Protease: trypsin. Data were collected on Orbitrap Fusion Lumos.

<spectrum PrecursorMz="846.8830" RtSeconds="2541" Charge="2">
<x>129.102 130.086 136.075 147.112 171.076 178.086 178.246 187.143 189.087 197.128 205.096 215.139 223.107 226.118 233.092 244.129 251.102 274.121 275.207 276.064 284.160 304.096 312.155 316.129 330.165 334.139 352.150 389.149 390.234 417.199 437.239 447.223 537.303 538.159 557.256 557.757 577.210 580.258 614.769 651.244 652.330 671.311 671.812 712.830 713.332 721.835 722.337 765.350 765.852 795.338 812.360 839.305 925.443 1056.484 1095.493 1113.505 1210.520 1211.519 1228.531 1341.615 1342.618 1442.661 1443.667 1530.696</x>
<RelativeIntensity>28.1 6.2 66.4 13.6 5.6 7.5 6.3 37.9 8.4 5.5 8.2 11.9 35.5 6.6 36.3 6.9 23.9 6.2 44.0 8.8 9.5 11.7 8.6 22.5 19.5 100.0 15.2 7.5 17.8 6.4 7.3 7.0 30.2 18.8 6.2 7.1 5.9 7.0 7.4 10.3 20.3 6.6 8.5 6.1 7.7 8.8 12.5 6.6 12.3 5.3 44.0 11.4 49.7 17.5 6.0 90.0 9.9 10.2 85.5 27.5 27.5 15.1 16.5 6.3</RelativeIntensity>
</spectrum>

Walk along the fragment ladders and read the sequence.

Converting the precursor at m/z 846.8830 (2+) to neutral mass gives 1691.751 Da.

For the y series, read from the C-terminus and start from water plus a proton (19.018):
y1 147.112: +128.094 = K
y2 275.207: +128.095 = K
y3 390.234: +115.027 = D
y4 537.303: +147.069 = F
y5 652.330: +115.027 = D
y6 812.360: +160.030 = C(+57.02)
y7 925.443: +113.083 = L/I
y8 1056.484: +131.041 = M
y9 1113.505: +57.021 = G
y10 1228.531: +115.026 = D
y11 1341.615: +113.084 = L/I
y12 1442.661: +101.046 = T
The whole peptide (MH+) lies 250.10 above the last y ion, matching a gap that fits S + Y (order open)

b series, N-terminal end first, starting from the mass of a proton (1.007):
b2 251.102: +250.095 = a gap that fits S + Y (order open)
b3 352.150: +101.048 = T
b5 580.258: +228.108 = a gap that fits D + L/I, or E + V, or M + P (order open)

Sequence with mass gaps: [250.095]TLDGMLC[Carbamidomethyl]DFDKK. Any L could be I.

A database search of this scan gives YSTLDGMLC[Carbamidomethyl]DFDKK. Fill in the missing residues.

250.095 = YS (calculated 250.095)
Total: 1691.753 Da calculated, 1691.751 Da from the precursor.

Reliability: high
Identified fragments: 147.112 y1 | 275.207 y2 | 390.234 y3 | 537.303 y4 | 652.330 y5 | 812.360 y6 | 925.443 y7 | 1056.484 y8 | 1113.505 y9 | 557.256 y9++ | 1228.531 y10 | 614.769 y10++ | 1341.615 y11 | 671.311 y11++ | 1442.661 y12 | 721.835 y12++ | 765.350 y13++ | 251.102 b2 | 352.150 b3 | 580.258 b5 | 129.102 y1-H2O | 130.086 y1-NH3 | 795.338 y6-NH3 | 1095.493 y9-H2O | 1210.520 y10-H2O | 712.830 y12-H2O++ | 233.092 b2-H2O | 334.139 b3-H2O | 447.223 b4-H2O | 223.107 a2 | 171.076 int. ST-H2O | 187.143 int. TL-CO | 189.087 int. ST | 197.128 int. TL-H2O | 215.139 int. TL | 244.129 int. DK | 274.121 int. LC[Carbamidomethyl] | 276.064 int. C[Carbamidomethyl]D | 304.096 int. DGM | 312.155 int. TLD-H2O | 330.165 int. TLD | 389.149 int. LC[Carbamidomethyl]D | 417.199 int. STLD | 538.159 int. C[Carbamidomethyl]DFD | 136.075 Imm-Y | 557.757 y9++ isotope | 671.812 y11++ isotope | 713.332 y12-H2O++ isotope | 722.337 y12++ isotope | 1211.519 y10-H2O isotope | 1342.618 y11 isotope | 1443.667 y12 isotope